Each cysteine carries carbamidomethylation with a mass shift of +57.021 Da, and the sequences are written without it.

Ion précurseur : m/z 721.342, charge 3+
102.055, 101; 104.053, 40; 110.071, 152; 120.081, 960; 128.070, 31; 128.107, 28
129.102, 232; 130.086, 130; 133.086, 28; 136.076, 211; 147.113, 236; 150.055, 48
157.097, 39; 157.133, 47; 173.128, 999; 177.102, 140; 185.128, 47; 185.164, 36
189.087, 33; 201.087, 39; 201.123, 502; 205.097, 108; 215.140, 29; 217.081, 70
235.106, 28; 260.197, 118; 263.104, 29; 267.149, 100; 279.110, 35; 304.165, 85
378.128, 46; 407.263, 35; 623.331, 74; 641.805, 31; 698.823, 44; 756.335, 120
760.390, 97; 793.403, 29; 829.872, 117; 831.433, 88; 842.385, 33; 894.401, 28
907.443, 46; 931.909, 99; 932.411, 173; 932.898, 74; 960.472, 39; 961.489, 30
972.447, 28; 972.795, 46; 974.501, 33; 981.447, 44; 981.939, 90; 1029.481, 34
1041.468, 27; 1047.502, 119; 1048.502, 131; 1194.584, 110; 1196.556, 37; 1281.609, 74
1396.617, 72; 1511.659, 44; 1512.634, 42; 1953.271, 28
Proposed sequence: SIVGFFDDSFSEAHSEFLK (prob. 0.99)
Chemical formula: C100H140N22O32; Calculated mass: 2161.0004 Da; Matched intensity: 82%; Order not fixed by the main ion series: S1-I2, G4-F5, S15-E16
Identified fragments:
102.055,E immonium
110.071,H immonium
120.081,F immonium
129.102,y1-H2O
130.086,y1-NH3
147.113,y1
157.097,internal-VG
173.128,a2
177.102,internal-GF-CO
189.087,internal-SE-CO
201.087,internal-EA
201.123,b2
205.097,internal-GF
217.081,internal-SE
235.106,internal-SF
260.197,y2
263.104,internal-FD
304.165,internal-VGF
378.128,internal-FDD
407.263,y3
623.331,y5
698.823,y12(2+)
756.335,y13(2+)
760.390,y6
829.872,y14(2+)
831.433,y7
894.401,y15-H2O(2+)
931.909,y16(2+)
932.411,y16(2+) 13C
960.472,y8
972.447,y17-H2O(2+)
981.447,y17(2+)
1029.481,y9-H2O
1047.502,y9
1048.502,y9 13C
1194.584,y10
1281.609,y11
1396.617,y12
1511.659,y13

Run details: The sample was prepared from Homo sapiens. Recorded for this sample: method: Q Exactive, LC-MS/MS. The spectra were recorded with HCD fragmentation.